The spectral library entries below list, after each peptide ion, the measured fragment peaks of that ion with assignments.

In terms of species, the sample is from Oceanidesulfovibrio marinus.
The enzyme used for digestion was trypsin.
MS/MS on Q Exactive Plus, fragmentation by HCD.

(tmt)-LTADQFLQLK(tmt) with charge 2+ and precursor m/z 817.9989
110.071	6	?
120.081	13	imm(F)
136.075	15	?
159.091	8	?
173.149	4	?
175.119	11	?
175.156	4	?
176.159	6	?
183.149	5	?
204.368	6	?
204.380	5	?
211.143	6	?
230.170	72	tag ion
248.180	6	?
301.243	11	?
315.258	5	a1
329.238	41	?
343.253	15	b1
376.275	69	y1
385.716	4	?
394.720	4	?
433.296	5	?
442.277	7	?
442.322	38	?
444.301	7	b2
473.328	4	?
479.269	4	?
489.359	100	y2
561.398	3	?
588.331	4	?
589.390	20	?
604.387	11	?
607.403	4	?
617.416	8	y3
630.365	18	b4
658.370	4	?
671.386	10	?
675.424	7	?
730.496	5	y4
758.422	5	b5
788.437	4	?
789.450	4	?
790.419	5	?
795.532	4	?
796.095	43	?
796.427	25	?
796.763	15	?
799.486	11	?
808.989	7	p-H2O++
809.489	9	p-NH3++
844.450	4	?
859.469	10	?
877.572	4	y5
905.494	5	b6
957.530	4	?
1001.001	4	?
1005.626	10	y6
1018.576	5	b7
1056.602	4	?
1146.641	6	b8
1292.742	6	y9
1476.864	5	?
1477.868	6	?
1478.862	7	?
Chance of being right: 99%

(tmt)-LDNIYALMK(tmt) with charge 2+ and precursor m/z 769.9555
104.053	7	imm(M)
110.072	9	?
120.081	16	?
136.075	27	imm(Y)
159.091	9	?
169.133	5	?
173.150	8	?
175.119	8	?
175.156	4	?
188.159	4	?
192.482	6	?
192.493	5	?
197.128	5	?
201.123	5	?
213.087	5	?
226.118	6	?
227.102	6	?
230.170	100	tag ion
248.181	11	?
250.119	7	?
315.259	18	a1
343.254	31	b1
376.275	76	y1
433.297	9	?
442.277	10	?
447.312	8	?
458.280	64	b2
507.316	28	y2
515.696	4	?
520.328	13	?
527.375	6	?
539.338	5	?
540.341	8	?
541.344	15	?
548.364	4	?
572.324	28	b3
620.400	20	y3
633.408	6	?
657.414	20	a4
685.407	31	b4
691.438	25	y4
705.458	5	?
737.927	13	?
751.445	27	?
760.949	12	p-H2O++
761.443	27	p-NH3++
827.497	7	?
828.466	5	?
844.513	8	?
848.470	21	b5
854.500	35	y5
919.507	21	b6
967.587	7	y6
1030.390	7	?
1032.590	18	b7
1081.627	24	y7
1163.631	9	b8
1196.653	14	y8
1309.736	7	?
1380.781	5	?
1381.785	8	?
1382.777	18	?
1383.783	28	?
1384.783	33	?
Chance of being right: 99%

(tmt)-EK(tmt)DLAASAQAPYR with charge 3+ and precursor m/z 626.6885
112.087	3	imm(R-NH3)
136.076	3	imm(Y)
156.667	5	?
156.675	4	?
156.751	3	?
156.758	4	?
158.092	4	y1-NH3
175.119	26	y1
176.159	2	?
230.170	19	tag ion
233.128	5	internal PY-CO
248.180	5	?
261.124	3	internal PY
288.203	3	?
301.661	3	?
321.154	4	y2-NH3
338.180	2	y2
344.741	4	?
358.738	6	b2++
359.213	5	b1
367.744	5	?
375.202	2	?
376.275	4	?
415.751	7	?
416.252	100	b3++
418.209	17	y3-NH3
435.234	5	y3
472.794	16	b4++
494.315	5	?
506.271	5	y4
508.313	23	b5++
529.832	6	?
543.831	14	b6++
578.342	3	b7-H2O++
587.347	14	b7++
594.322	10	?
594.371	3	?
594.864	62	?
595.316	4	?
608.870	3	?
611.825	4	?
612.677	3	?
613.860	4	b8-H2O++
619.351	2	?
620.685	12	p-H2O+++
622.864	11	b8++
631.380	5	?
634.331	5	y5
672.897	7	?
676.379	3	?
686.395	3	?
686.895	25	b9++
705.368	5	y6
722.413	22	b10++
760.423	6	y12++
792.399	10	y7
824.947	5	?
851.953	4	?
852.458	5	?
860.464	31	?
860.965	40	?
863.437	14	y8
934.476	10	y9
1047.559	23	y10
Chance of being right: 99%